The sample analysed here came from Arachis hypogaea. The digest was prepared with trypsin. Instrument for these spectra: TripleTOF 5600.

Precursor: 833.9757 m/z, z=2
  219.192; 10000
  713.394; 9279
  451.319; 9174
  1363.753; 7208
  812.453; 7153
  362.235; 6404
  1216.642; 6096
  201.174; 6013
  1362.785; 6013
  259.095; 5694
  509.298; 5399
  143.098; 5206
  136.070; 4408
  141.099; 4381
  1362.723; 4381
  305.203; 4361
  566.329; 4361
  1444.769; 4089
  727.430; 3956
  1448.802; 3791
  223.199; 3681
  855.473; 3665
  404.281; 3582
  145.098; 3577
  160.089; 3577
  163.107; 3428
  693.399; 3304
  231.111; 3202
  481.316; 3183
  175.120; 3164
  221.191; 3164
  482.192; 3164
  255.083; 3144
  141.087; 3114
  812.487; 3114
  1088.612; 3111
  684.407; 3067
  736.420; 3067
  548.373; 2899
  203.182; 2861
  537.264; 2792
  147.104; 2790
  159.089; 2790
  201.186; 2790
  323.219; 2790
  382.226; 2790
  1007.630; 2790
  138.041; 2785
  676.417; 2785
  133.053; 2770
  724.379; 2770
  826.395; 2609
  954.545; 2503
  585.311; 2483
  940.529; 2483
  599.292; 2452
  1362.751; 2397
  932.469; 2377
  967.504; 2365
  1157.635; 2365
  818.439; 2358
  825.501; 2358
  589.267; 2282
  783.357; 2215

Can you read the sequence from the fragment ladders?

Precursor at m/z 833.9757 and 2+, hence neutral mass 1665.937 Da.

y series from the C-terminal end, starting value H2O + H+ (19.018):
y1 451.319: +432.301 = K(+304.21)
y3 727.430: +276.111 = possibly E + F (order not shown)
y4 855.473: +128.043 = Q
y5 954.545: +99.072 = V
What remains between the final y ion and the whole peptide (MH+)? 712.40 = an open gap

b ladder, read from the N-terminal end, beginning with a proton (1.007):
b1 362.235: +361.228 = G with the terminal +304.21
b2 509.298: +147.063 = F
b3 566.329: +57.031 = G
b4 713.394: +147.065 = F
b5 812.453: +99.059 = V
b6 940.529: +128.076 = Q
b8 1216.642: +276.113 = possibly E + F (order not shown)
MH+ minus water minus the last b ion: 432.29 = K(+304.21)

Sequence with mass gaps: (+304.21)-GFGFVQ{276.113}K(+304.21).

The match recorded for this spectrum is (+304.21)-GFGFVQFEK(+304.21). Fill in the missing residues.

276.113 Da is FE, whose residues add up to 276.111.
The whole peptide comes to 1665.934 Da, against 1665.937 measured.

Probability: 0.99
Fragment assignments: 713.394 -> b4, 451.319 -> y1, 812.453 -> b5, 362.235 -> b1, 1216.642 -> b8, 509.298 -> b2, 566.329 -> b3, 727.430 -> y3, 855.473 -> y4, 481.316 -> a2, 954.545 -> y5, 940.529 -> b6